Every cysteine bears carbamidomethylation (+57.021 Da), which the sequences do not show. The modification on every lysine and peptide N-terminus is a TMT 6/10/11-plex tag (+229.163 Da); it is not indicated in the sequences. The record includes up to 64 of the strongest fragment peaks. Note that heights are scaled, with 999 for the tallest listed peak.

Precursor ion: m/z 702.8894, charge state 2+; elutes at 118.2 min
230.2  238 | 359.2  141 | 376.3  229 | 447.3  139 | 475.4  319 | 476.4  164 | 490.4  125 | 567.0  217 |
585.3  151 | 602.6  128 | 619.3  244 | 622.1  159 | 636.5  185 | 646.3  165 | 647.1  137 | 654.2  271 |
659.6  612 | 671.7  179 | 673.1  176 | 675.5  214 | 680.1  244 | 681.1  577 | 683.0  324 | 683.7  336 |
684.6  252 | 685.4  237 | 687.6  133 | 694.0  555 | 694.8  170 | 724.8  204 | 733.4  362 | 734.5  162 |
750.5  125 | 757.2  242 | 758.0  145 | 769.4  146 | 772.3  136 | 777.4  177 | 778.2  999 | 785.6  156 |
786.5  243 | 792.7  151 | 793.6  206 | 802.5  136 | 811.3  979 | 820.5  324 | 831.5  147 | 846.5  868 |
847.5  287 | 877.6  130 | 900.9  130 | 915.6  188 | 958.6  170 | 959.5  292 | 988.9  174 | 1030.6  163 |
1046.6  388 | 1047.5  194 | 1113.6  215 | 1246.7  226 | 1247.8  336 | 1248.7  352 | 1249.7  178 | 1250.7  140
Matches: {"EMENIIATVR": 0.99}
Mods: only the fixed ones; Molecular formula: C57[13C]4H106N15[15N]O19S; Theoretical neutral mass: 1403.7645 Da; Precursor error: -0.2 ppm; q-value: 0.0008; Organism: Homo sapiens; Precursor neutral mass: 1403.764 Da; Residues the ladder does not order: T8-R10
Fragment assignments: 846.5: b5+, 694.0: p-H2O++, 1046.6: y9+, 733.4: b4+, 959.5: b6+, 847.5: b5+ isotope, 619.3: b3+, 786.5: y7+, 1113.6: b8-H2O+, 1047.5: y9+ isotope, 915.6: y8+, 1030.6: b7+, 734.5: b4+ isotope, 359.2: b1+, 490.4: b2+

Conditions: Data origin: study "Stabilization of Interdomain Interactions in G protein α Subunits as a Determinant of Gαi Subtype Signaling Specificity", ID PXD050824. Taxonomy: Homo sapiens. Proximity-labeling proteomics compared the interaction partners of the closely related G protein subunits Gαi1 and Gαi2 to explain why Gαi1 engages targets such as PDZ-RhoGEF more strongly. Labeled proteins were digested on bead, multiplexed with TMT 11-plex and fractionated, so each run mixes all conditions. Cleaved with trypsin. Spectra from Orbitrap Fusion, fragmentation method CID. Expect fragment mass errors of up to 0.5 m/z.